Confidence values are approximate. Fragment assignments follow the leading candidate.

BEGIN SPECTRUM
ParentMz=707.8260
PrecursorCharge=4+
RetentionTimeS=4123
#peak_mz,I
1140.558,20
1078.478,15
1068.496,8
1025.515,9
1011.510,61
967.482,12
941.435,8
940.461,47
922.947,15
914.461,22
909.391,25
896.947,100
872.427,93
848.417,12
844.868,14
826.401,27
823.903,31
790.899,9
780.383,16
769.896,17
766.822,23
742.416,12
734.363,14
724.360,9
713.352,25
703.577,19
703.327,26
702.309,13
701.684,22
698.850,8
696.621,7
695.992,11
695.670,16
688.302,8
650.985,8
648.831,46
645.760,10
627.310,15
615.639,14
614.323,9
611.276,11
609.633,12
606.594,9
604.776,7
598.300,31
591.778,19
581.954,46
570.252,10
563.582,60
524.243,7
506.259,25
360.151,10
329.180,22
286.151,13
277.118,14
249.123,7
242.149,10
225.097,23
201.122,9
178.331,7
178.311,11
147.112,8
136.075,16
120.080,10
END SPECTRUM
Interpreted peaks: 147.112 y1 +K, 742.416 y6, 914.461 y8 +GD, 1011.510 y9 +P, 506.259 y9^2+, 1140.558 y10 +E, 648.831 y11^2+ +R, 713.352 y12^2+ +E, 769.896 y13^2+ +L, 225.097 b2 +SH, 524.243 b5 +DAL, 611.276 b6 +S, 724.360 b7 +I, 570.252 b10^2+ +YDH, 645.760 b11^2+ +C(triox), 766.822 b13^2+ +LE, 844.868 b14^2+ +R, 563.582 b14^3+, 909.391 b15^2+ +E, 606.594 b15^3+, 703.327 prec-18^4+, 703.577 prec-17^4+, 201.122 int(LS), 286.151 int(ER), 120.080 F immonium, 136.075 Y immonium
Interpretation: SHDALSIYDHC(triox)LEREPGDFATLYK
Confidence: 85%
PTMs: trioxidation on C11
Monoisotopic mass: 2827.2759 Da
Matched intensity: 42%
Cleavages seen: 13 of 23
Neutral mass: 2827.275 Da
Stretches of unproven order: S1-H2, D3-L5, Y8-H10, G17-D18, F19-Y23

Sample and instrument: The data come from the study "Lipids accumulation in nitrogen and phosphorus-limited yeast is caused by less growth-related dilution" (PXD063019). Species in the dataset: Yarrowia lipolytica and Rhodotorula toruloides. Conditions of this sample: strain: IFO0880; material: cells; method: label-free data-dependent acquisition, Orbitrap Fusion Lumos. Cleavage enzyme: trypsin. The method of fragmentation was HCD.